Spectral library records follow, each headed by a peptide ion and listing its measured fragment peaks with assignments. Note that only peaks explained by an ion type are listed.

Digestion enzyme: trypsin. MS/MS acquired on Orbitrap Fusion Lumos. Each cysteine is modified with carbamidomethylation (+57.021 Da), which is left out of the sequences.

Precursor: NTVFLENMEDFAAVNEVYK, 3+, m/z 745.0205
198.087 = 17 (b2-H2O)
216.097 = 31 (b2)
242.150 = 12 (AAV internal)
285.155 = 16 (AVN internal)
297.155 = 21 (b3-H2O)
310.176 = 37 (y2)
315.166 = 32 (b3)
343.161 = 36 (VNE internal)
357.177 = 9 (LEN internal)
376.118 = 8 (MED internal)
405.176 = 8 (DFAA internal)
409.242 = 9 (y3)
414.197 = 24 (AVNE internal)
442.228 = 8 (VNEV internal)
462.234 = 15 (b4)
538.287 = 7 (y4)
635.297 = 14 (y5-NH3)
652.328 = 51 (y5)
687.336 = 8 (b6-NH3)
704.357 = 15 (b6)
751.393 = 56 (y6)
801.367 = 10 (b7-NH3)
818.400 = 8 (b7)
822.434 = 100 (y7)
893.466 = 70 (y8)
949.435 = 11 (b8)
1040.546 = 20 (y9)
1155.564 = 31 (y10)
1267.599 = 8 (y11-NH3)
1284.603 = 10 (y11)
Confidence: 99%

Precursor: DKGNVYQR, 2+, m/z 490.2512
101.071 = 2 (imm(Q))
112.087 = 2 (imm(R-NH3))
136.076 = 2 (imm(Y))
158.092 = 3 (y1-NH3)
175.119 = 22 (y1)
186.124 = 1 (KG internal)
214.119 = 2 (NV internal)
216.135 = 2 (a2)
226.119 = 15 (b2-H2O)
227.102 = 3 (b2-NH3)
244.129 = 9 (b2)
271.141 = 2 (GNV internal)
283.140 = 2 (b3-H2O)
286.151 = 3 (y2-NH3)
292.128 = 1 (YQ internal)
301.152 = 2 (b3)
303.177 = 4 (y2)
398.165 = 2 (b4-NH3)
415.189 = 2 (b4)
424.226 = 3 (y7-NH3^2+)
466.243 = 22 (y3)
565.308 = 8 (y4)
679.350 = 18 (y5)
719.343 = 5 (y6-NH3)
736.374 = 100 (y6)
864.468 = 17 (y7)
Confidence: 99%

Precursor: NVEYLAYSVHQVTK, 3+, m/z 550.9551
147.113 = 7 (y1)
157.134 = 3 (LA-CO internal)
169.098 = 18 (SV-H2O internal)
185.129 = 3 (LA internal)
186.124 = 90 (a2)
187.108 = 7 (SV internal)
197.092 = 5 (b2-NH3)
201.124 = 4 (VT internal)
207.113 = 6 (AY-CO internal)
214.119 = 22 (b2)
229.119 = 4 (VE internal)
230.150 = 2 (y2-H2O)
235.108 = 3 (AY internal)
248.161 = 10 (y2)
265.119 = 39 (EY-CO internal)
275.103 = 6 (EY-H2O internal)
277.156 = 12 (YL internal)
293.114 = 30 (EY internal)
324.166 = 3 (SVH internal)
326.136 = 2 (b3-NH3)
343.162 = 9 (b3)
347.230 = 4 (y3)
348.193 = 7 (YLA internal)
365.194 = 12 (VHQ internal)
374.172 = 4 (VEY-H2O internal)
388.188 = 20 (EYL-H2O internal)
392.185 = 2 (VEY internal)
406.199 = 10 (EYL internal)
452.227 = 9 (SVHQ internal)
457.278 = 4 (y4-H2O)
458.264 = 5 (y4-NH3)
466.243 = 3 (HQVT internal)
475.290 = 15 (y4)
594.336 = 2 (y5-H2O)
612.348 = 43 (y5)
711.417 = 21 (y6)
781.422 = 2 (y7-NH3)
798.449 = 71 (y7)
943.504 = 6 (y8-H2O)
961.514 = 87 (y8)
1014.540 = 6 (y9-H2O)
1015.530 = 4 (y9-NH3)
1032.550 = 100 (y9)
1145.627 = 33 (y10)
1308.690 = 8 (y11)
1419.724 = 8 (y12-H2O)
1437.737 = 6 (y12)
Confidence: 99%